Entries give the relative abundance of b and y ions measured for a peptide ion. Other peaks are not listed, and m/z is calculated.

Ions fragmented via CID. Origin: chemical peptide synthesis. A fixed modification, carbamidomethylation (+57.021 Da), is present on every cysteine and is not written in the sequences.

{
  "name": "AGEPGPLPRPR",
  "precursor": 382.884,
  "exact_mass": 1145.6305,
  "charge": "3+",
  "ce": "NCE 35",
  "data": [[129.066, 10.5, "b2"], [175.119, 0.3, "y1"], [258.108, 18.1, "b3"], [263.166, 1.0, "y4++"], [272.172, 0.1, "y2"], [319.708, 0.2, "y5++"], [355.161, 1.0, "b4"], [368.235, 1.8, "y6++"], [396.746, 6.9, "y7++"], [412.183, 0.3, "b5"], [428.273, 0.1, "y3"], [438.240, 0.1, "b9++"], [445.272, 100.0, "y8++"], [486.767, 0.1, "b10++"], [509.793, 13.4, "y9++"], [525.326, 0.5, "y4"], [538.304, 6.4, "y10++"], [622.320, 0.1, "b7"], [638.410, 0.1, "y5"], [792.484, 0.2, "y7"], [889.537, 0.1, "y8"]]
}

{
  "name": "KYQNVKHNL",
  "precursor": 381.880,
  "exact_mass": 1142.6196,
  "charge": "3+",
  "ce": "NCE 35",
  "data": [[132.102, 2.9, "y1"], [146.586, 0.1, "b2++"], [210.616, 0.1, "b3++"], [246.145, 10.5, "y2"], [256.153, 0.3, "y4++"], [267.637, 0.3, "b4++"], [292.166, 1.9, "b2"], [305.687, 2.5, "y5++"], [317.171, 0.8, "b5++"], [362.709, 0.6, "y6++"], [381.219, 0.1, "b6++"], [383.204, 0.3, "y3"], [420.224, 1.1, "b3"], [426.738, 6.9, "y7++"], [449.748, 11.5, "b7++"], [508.270, 100.0, "y8++"], [511.299, 6.4, "y4"], [534.267, 2.7, "b4"], [610.367, 0.6, "y5"], [633.336, 1.6, "b5"], [724.410, 1.3, "y6"], [761.430, 2.2, "b6"], [898.489, 0.1, "b7"]]
}

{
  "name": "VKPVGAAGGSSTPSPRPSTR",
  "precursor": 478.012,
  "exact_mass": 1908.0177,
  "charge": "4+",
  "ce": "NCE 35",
  "data": [[163.115, 0.1, "b3++"], [175.119, 0.3, "y1"], [182.103, 0.1, "y3++"], [206.122, 0.1, "y5+++"], [228.171, 12.9, "b2"], [230.629, 0.2, "y4++"], [238.473, 0.4, "y6+++"], [241.160, 0.5, "b5++"], [267.484, 0.3, "y7+++"], [276.679, 2.0, "b6++"], [299.835, 9.1, "y8+++"], [312.197, 21.3, "b7++"], [325.223, 2.4, "b3"], [333.517, 3.5, "y9+++"], [340.708, 19.3, "b8++"], [362.528, 3.4, "y10+++"], [363.199, 1.3, "y3"], [369.219, 9.9, "b9++"], [391.539, 4.4, "y11+++"], [400.722, 2.0, "y7++"], [410.546, 7.3, "y12+++"], [412.735, 20.8, "b10++"], [429.553, 6.6, "y13+++"], [449.249, 64.0, "y8++"], [453.232, 29.8, "y14+++"], [456.251, 10.9, "b11++"], [460.251, 4.7, "y4"], [476.911, 0.1, "y15+++"], [481.313, 3.7, "b5"], [483.932, 1.0, "b16+++"], [495.918, 3.3, "y16+++"], [499.773, 36.9, "y9++"], [506.775, 13.3, "b12++"], [516.283, 0.7, "b17+++"], [543.289, 57.9, "y10++"], [545.293, 1.9, "b18+++"], [552.350, 24.8, "b6"], [555.301, 100.0, "b13++"], [561.292, 54.5, "y18+++"], [578.976, 3.4, "b19+++"], [586.805, 32.2, "y11++"], [598.817, 3.1, "b14++"], [603.990, 3.5, "y19+++"], [615.315, 48.8, "y12++"], [616.353, 8.4, "y5"], [623.388, 30.8, "b7"], [643.826, 61.2, "y13++"], [647.344, 0.1, "b15++"], [679.345, 4.0, "y14++"], [680.409, 12.3, "b8"], [713.405, 0.4, "y6"], [714.863, 0.7, "y15++"], [725.394, 1.1, "b16++"], [737.430, 3.7, "b9"], [743.374, 0.7, "y16++"], [800.437, 0.1, "y7"], [824.462, 2.6, "b10"], [841.434, 0.1, "y18++"], [911.495, 0.5, "b11"], [998.538, 0.1, "y9"], [1012.542, 0.9, "b12"]]
}

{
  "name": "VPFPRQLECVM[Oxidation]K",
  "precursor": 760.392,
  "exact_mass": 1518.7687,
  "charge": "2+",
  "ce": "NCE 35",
  "data": [[294.148, 27.5, "y2"], [344.197, 7.0, "b3"], [363.208, 0.7, "b6++"], [393.217, 7.4, "y3"], [398.191, 0.5, "y6++"], [441.250, 1.5, "b4"], [462.220, 3.7, "y7++"], [484.272, 3.2, "b8++"], [540.270, 3.3, "y8++"], [553.247, 46.0, "y4"], [564.287, 38.0, "b9++"], [588.797, 62.4, "y9++"], [597.351, 10.8, "b5"], [613.821, 27.8, "b10++"], [662.331, 48.8, "y10++"], [682.290, 22.9, "y5"], [687.339, 53.2, "b11++"], [710.857, 100.0, "y11++"], [725.409, 10.1, "b6"], [795.374, 5.6, "y6"], [838.493, 19.0, "b7"], [923.432, 3.4, "y7"], [967.536, 97.5, "b8"], [1079.534, 2.4, "y8"], [1127.567, 21.6, "b9"], [1176.586, 29.9, "y9"], [1226.635, 90.2, "b10"], [1323.655, 13.3, "y10"], [1373.670, 22.6, "b11"], [1420.708, 1.4, "y11"]]
}

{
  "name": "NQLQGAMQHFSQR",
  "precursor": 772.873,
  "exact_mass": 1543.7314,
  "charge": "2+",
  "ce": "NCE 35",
  "data": [[243.109, 11.8, "b2"], [303.178, 3.1, "y2"], [356.193, 20.1, "b3"], [390.210, 23.8, "y3"], [467.222, 2.6, "y7++"], [484.251, 6.2, "b4"], [502.740, 2.4, "y8++"], [531.251, 5.0, "y9++"], [537.278, 40.8, "y4"], [541.273, 3.3, "b5"], [578.272, 7.0, "b10++"], [595.280, 14.7, "y10++"], [612.310, 7.2, "b6"], [651.822, 62.3, "y11++"], [674.337, 57.2, "y5"], [715.852, 8.1, "y12++"], [743.350, 9.1, "b7"], [802.395, 37.0, "y6"], [871.409, 8.0, "b8"], [933.436, 50.3, "y7"], [1004.473, 20.0, "y8"], [1008.468, 23.0, "b9"], [1061.495, 100.0, "y9"], [1155.536, 29.2, "b10"], [1189.553, 50.1, "y10"], [1242.568, 6.8, "b11"], [1302.637, 25.5, "y11"], [1370.627, 10.3, "b12"]]
}

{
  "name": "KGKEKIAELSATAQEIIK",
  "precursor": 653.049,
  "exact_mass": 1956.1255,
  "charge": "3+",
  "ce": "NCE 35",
  "data": [[186.124, 0.2, "b2"], [187.144, 0.1, "y3++"], [222.134, 0.1, "b4++"], [260.197, 4.5, "y2"], [286.182, 0.8, "b5++"], [314.219, 3.9, "b3"], [342.724, 1.0, "b6++"], [351.213, 0.6, "y6++"], [373.281, 4.3, "y3"], [378.242, 3.6, "b7++"], [401.737, 2.5, "y7++"], [437.256, 1.7, "y8++"], [442.764, 13.2, "b8++"], [443.261, 7.6, "b4"], [502.324, 10.0, "y4"], [537.314, 3.2, "y10++"], [542.822, 35.5, "b10++"], [571.356, 7.2, "b5"], [578.340, 100.0, "b11++"], [601.835, 1.0, "y11++"], [628.864, 24.3, "b12++"], [630.382, 23.4, "y5"], [637.354, 1.8, "y12++"], [664.383, 13.2, "b13++"], [684.440, 8.9, "b6"], [701.419, 49.1, "y6"], [728.412, 15.0, "b14++"], [755.477, 8.3, "b7"], [757.943, 5.0, "y14++"], [792.933, 30.4, "b15++"], [802.467, 87.2, "y7"], [822.464, 5.1, "y15++"], [849.475, 43.4, "b16++"], [873.504, 49.4, "y8"], [884.520, 12.6, "b8"], [886.512, 9.6, "y16++"], [906.017, 78.0, "b17++"], [915.023, 72.7, "y17++"], [960.536, 65.2, "y9"], [997.604, 8.9, "b9"], [1073.620, 12.1, "y10"], [1084.636, 2.6, "b10"], [1155.673, 1.7, "b11"], [1202.663, 2.7, "y11"], [1256.721, 0.7, "b12"], [1273.700, 1.8, "y12"], [1327.758, 0.3, "b13"], [1386.784, 0.3, "y13"], [1514.879, 0.1, "y14"]]
}

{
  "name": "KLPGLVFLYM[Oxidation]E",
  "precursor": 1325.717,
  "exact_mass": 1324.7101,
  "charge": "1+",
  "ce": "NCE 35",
  "data": [[396.261, 0.6, "b4"], [458.159, 5.6, "y3"], [509.345, 3.9, "b5"], [571.243, 5.7, "y4"], [608.413, 26.0, "b6"], [718.312, 15.9, "y5"], [755.481, 27.2, "b7"], [817.380, 6.6, "y6"], [868.565, 62.6, "b8"], [930.464, 1.8, "y7"], [987.486, 7.3, "y8"], [1031.629, 53.6, "b9"], [1084.538, 100.0, "y9"], [1178.664, 11.6, "b10"], [1197.622, 21.6, "y10"]]
}

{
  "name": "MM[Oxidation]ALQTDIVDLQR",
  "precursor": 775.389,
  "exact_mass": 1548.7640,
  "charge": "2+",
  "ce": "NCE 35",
  "data": [[279.083, 15.8, "b2"], [303.178, 10.8, "y2"], [350.120, 34.2, "b3"], [372.224, 0.2, "y6++"], [416.262, 29.1, "y3"], [463.204, 31.3, "b4"], [480.261, 2.2, "y8++"], [531.289, 86.4, "y4"], [544.291, 3.6, "y9++"], [591.263, 27.6, "b5"], [600.833, 0.9, "y10++"], [630.357, 52.7, "y5"], [636.351, 1.2, "y11++"], [692.311, 15.2, "b6"], [709.869, 12.8, "y12++"], [743.441, 62.3, "y6"], [807.338, 9.9, "b7"], [858.468, 41.3, "y7"], [920.422, 25.4, "b8"], [959.516, 100.0, "y8"], [1019.490, 42.6, "b9"], [1087.574, 88.3, "y9"], [1134.517, 18.8, "b10"], [1200.658, 36.1, "y10"], [1247.601, 11.9, "b11"], [1271.695, 59.2, "y11"], [1375.660, 9.7, "b12"], [1418.731, 1.3, "y12"]]
}

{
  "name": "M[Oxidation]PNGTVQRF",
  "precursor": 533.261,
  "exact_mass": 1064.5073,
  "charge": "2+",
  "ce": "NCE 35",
  "data": [[166.086, 5.7, "y1"], [245.095, 14.6, "b2"], [275.161, 0.4, "y4++"], [322.187, 26.2, "y2"], [325.685, 33.4, "y5++"], [354.195, 1.2, "y6++"], [359.138, 99.5, "b3"], [411.217, 4.0, "y7++"], [416.160, 7.5, "b4"], [450.246, 95.8, "y3"], [450.721, 95.8, "b8++"], [459.743, 16.2, "y8++"], [517.208, 5.2, "b5"], [549.314, 20.1, "y4"], [616.276, 3.3, "b6"], [650.362, 34.0, "y5"], [707.383, 100.0, "y6"], [744.334, 3.3, "b7"], [821.426, 36.8, "y7"], [900.436, 2.4, "b8"], [918.479, 8.5, "y8"]]
}

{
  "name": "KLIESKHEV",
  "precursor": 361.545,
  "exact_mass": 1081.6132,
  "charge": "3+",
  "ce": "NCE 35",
  "data": [[118.086, 1.8, "y1"], [178.139, 0.1, "b3++"], [192.598, 0.1, "y3++"], [242.186, 0.8, "b2"], [247.129, 1.7, "y2"], [256.645, 0.3, "y4++"], [286.176, 0.8, "b5++"], [300.161, 100.0, "y5++"], [350.224, 20.6, "b6++"], [355.270, 6.8, "b3"], [364.682, 0.1, "y6++"], [384.188, 1.1, "y3"], [418.753, 5.0, "b7++"], [421.224, 9.0, "y7++"], [477.766, 25.5, "y8++"], [484.313, 31.7, "b4"], [512.283, 1.0, "y4"], [571.345, 0.2, "b5"], [599.315, 1.0, "y5"], [699.440, 0.8, "b6"], [728.357, 1.5, "y6"]]
}

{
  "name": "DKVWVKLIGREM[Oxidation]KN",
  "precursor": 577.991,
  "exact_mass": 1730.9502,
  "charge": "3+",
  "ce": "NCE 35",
  "data": [[172.102, 0.2, "b3++"], [244.129, 8.7, "b2"], [261.156, 1.3, "y2"], [265.142, 0.5, "b4++"], [269.121, 0.6, "y4++"], [343.198, 12.1, "b3"], [347.171, 0.5, "y5++"], [375.682, 1.5, "y6++"], [378.724, 0.9, "b6++"], [408.191, 4.0, "y3"], [432.224, 3.9, "y7++"], [435.266, 2.4, "b7++"], [488.766, 5.4, "y8++"], [491.808, 2.4, "b8++"], [520.319, 6.8, "b9++"], [529.277, 6.3, "b4"], [537.234, 3.9, "y4"], [552.813, 13.8, "y9++"], [598.369, 2.7, "b10++"], [602.348, 8.4, "y10++"], [628.345, 6.8, "b5"], [662.890, 18.4, "b11++"], [693.335, 7.4, "y5"], [695.387, 92.4, "y11++"], [736.408, 17.0, "b12++"], [744.921, 100.0, "y12++"], [750.356, 9.0, "y6"], [756.440, 3.5, "b6"], [800.456, 43.6, "b13++"], [863.440, 4.3, "y7"], [869.524, 1.7, "b7"], [976.524, 2.8, "y8"], [982.608, 1.3, "b8"], [1039.630, 0.2, "b9"], [1104.619, 0.6, "y9"], [1195.731, 0.1, "b10"], [1203.688, 0.2, "y10"], [1324.774, 0.1, "b11"], [1488.836, 0.1, "y12"]]
}